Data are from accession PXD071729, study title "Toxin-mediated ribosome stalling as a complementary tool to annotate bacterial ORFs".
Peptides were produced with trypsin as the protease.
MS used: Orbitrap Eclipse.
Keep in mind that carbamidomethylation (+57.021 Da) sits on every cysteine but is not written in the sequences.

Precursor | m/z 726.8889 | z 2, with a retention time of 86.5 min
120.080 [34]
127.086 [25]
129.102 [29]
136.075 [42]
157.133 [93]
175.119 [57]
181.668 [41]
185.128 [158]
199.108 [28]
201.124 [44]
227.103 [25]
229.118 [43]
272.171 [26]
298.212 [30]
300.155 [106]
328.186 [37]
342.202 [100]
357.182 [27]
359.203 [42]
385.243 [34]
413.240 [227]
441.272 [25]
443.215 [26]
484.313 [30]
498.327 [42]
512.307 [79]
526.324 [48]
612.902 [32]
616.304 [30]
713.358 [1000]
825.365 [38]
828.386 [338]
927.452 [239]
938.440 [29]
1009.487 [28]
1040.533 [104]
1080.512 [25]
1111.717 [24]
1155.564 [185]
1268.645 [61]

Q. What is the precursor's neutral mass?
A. The expression (m/z − 1.00728) × 2 evaluates to 1451.763 Da.

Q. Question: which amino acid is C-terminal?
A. R, arginine.

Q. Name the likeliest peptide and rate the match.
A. IALDLVDPGAESPR
Match probability: 99%
Other possibilities: none

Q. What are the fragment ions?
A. 713.358 [y7], 828.386 [y8], 927.452 [y9], 413.240 [b4], 1155.564 [y11], 185.128 [b2], 300.155 [ALD internal], 1040.533 [y10], 342.202 [LDL internal], 157.133 [a2], 1268.645 [y12], 175.119 [y1], 526.324 [b5], 201.124 [LD-CO internal], 229.118 [LD internal], 498.327 [a5], 359.203 [y3], 328.186 [DLV internal], 385.243 [a4], 298.212 [b3], 616.304 [y6], 357.182 [y7(2+)], 272.171 [y2], 443.215 [DLVD internal], 441.272 [LDLV internal]

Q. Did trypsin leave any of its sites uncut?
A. Count: 0.

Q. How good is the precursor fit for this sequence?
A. The m/z calculates to 726.8883, so the error is +0.9 ppm.

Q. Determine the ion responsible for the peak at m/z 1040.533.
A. m/z 1040.533 is assigned as y10, that is, the last 10 residues (LVDPGAESPR), charge 1+.

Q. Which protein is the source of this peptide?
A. Cullin, a subunit of E3 ubiquitin ligase (Rv3517, O53562), residues 167 to 180.